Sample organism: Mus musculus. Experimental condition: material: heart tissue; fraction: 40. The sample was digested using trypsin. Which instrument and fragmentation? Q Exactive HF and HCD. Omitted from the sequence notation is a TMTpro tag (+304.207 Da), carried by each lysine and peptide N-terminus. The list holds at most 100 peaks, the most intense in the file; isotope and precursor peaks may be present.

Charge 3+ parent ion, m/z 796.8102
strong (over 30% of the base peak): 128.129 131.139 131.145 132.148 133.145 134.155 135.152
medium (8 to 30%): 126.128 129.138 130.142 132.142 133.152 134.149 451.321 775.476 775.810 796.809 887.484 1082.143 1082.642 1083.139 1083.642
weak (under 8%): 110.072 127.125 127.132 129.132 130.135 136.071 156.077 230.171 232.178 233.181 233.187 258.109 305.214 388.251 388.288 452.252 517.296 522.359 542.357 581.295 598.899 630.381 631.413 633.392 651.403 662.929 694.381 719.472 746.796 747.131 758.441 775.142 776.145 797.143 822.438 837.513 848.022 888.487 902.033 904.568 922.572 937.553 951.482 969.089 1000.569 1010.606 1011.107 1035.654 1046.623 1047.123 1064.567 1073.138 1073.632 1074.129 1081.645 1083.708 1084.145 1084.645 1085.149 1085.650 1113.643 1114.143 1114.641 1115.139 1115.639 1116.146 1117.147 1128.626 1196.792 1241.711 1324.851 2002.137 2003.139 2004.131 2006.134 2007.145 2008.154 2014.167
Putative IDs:
  M(ox)ELQEIQLKEAK, toss-up
  M(ox)EIQEIQLKEAK, toss-up
Explained peaks under the best match: 126.128 is tag reporter, 127.125 is tag reporter, 127.132 is tag reporter, 128.129 is tag reporter, 129.132 is tag reporter, 129.138 is tag reporter, 130.135 is tag reporter, 130.142 is tag reporter, 131.139 is tag reporter, 131.145 is tag reporter, 132.142 is tag reporter, 132.148 is tag reporter, 133.145 is tag reporter, 133.152 is tag reporter, 134.149 is tag reporter, 134.155 is tag reporter, 135.152 is tag reporter, 305.214 is tag ion, 451.321 is y1, 452.252 is b1, 517.296 is b2-CH4SO, 522.359 is y2, 542.357 is y4(2+), 581.295 is b2, 598.899 is y5(2+), 630.381 is b3-CH4SO, 633.392 is y3-H2O, 651.403 is y3, 662.929 is y6(2+), 694.381 is b3, 719.472 is y7(2+), 758.441 is b4-CH4SO, 775.476 is y8-NH3(2+), 796.809 is prec(3+), 797.143 is prec(3+) M+1, 822.438 is b4, 848.022 is y9(2+), 887.484 is b5-CH4SO, 888.487 is b5-CH4SO M+1, 904.568 is y10(2+), 951.482 is b5, 969.089 is y11(2+), 1000.569 is b6-CH4SO, 1064.567 is b6, 1083.708 is y4, 1128.626 is b7-CH4SO, 1196.792 is y5, 1241.711 is b8-CH4SO, 1324.851 is y6